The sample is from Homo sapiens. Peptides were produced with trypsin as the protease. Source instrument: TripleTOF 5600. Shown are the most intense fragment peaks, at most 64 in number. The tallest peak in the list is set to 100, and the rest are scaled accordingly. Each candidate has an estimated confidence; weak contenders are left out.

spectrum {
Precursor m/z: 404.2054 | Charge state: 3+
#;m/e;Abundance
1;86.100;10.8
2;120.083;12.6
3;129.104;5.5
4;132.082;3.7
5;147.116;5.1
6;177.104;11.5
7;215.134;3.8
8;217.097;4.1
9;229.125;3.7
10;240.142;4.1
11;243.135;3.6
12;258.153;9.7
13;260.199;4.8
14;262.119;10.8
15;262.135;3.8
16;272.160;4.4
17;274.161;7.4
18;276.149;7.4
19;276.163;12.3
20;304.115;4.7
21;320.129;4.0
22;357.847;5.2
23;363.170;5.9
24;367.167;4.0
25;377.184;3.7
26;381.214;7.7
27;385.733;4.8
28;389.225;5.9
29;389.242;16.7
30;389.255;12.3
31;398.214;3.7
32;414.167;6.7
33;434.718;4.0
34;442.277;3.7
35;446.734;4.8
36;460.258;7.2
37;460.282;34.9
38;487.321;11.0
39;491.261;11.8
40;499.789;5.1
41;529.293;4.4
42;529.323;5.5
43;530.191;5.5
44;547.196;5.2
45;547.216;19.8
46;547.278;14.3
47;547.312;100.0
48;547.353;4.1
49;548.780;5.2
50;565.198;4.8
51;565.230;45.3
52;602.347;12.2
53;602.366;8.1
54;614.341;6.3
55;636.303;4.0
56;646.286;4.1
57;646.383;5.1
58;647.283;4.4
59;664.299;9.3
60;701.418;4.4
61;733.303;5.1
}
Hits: {"FNTSDVSAIEK": 0.99}
Backbone bonds with an ion: 7 of 10
Source protein: Hexokinase-1 (HK1, P19367)
Location: 334-344
Organism: Homo sapiens
Precursor neutral mass: 1209.594 Da
Assigned peaks:
- 147.116: y1
- 389.242: y3
- 460.282: y4
- 547.312: y5
- 274.161: y5++
- 646.383: y6
- 262.119: b2
- 363.170: b3
- 565.230: b5
- 664.299: b6
- 129.104: y1-H2O
- 547.216: b5-H2O
- 646.286: b6-H2O
- 636.303: a6
- 243.135: internal IE
- 304.115: internal TSD
- 120.083: imm F